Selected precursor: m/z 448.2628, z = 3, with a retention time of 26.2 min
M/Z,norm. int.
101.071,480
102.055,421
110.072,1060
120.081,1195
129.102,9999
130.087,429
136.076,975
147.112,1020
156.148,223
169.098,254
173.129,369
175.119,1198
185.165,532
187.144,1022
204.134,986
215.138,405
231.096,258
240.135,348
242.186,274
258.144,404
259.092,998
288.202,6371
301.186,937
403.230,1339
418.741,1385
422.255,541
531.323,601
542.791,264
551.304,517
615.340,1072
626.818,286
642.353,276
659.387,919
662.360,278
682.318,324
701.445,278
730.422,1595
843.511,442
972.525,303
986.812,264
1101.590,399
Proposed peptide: LKEELAQKDIR
Posterior probability: 0.99
PTMs: none
Monoisotopic mass: 1341.7616 Da
Precursor error: +3.7 ppm
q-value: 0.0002
Protein match: Coronin-2B (CORO2B, Q9UQ03)
Location: 452-462
Organism: Homo sapiens
Measured neutral mass: 1341.767 Da
Stretches of unproven order: none
Fragment ions: 175.119 is y1, 288.202 is y2, 403.230 is y3, 531.323 is y4, 659.387 is y5, 730.422 is y6, 843.511 is y7, 422.255 is y7^2+, 1101.590 is y9, 551.304 is y9^2+, 615.340 is y10^2+, 242.186 is b2, 642.353 is y5-NH3, 542.791 is y9-NH3^2+, 101.071 is imm(Q), 102.055 is imm(E)

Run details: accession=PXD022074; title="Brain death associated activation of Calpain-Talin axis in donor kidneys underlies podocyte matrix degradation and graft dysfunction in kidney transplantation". Species of origin: Homo sapiens. Proteins were proteolysed with trypsin. The experiment used Q Exactive HF as its mass spectrometer.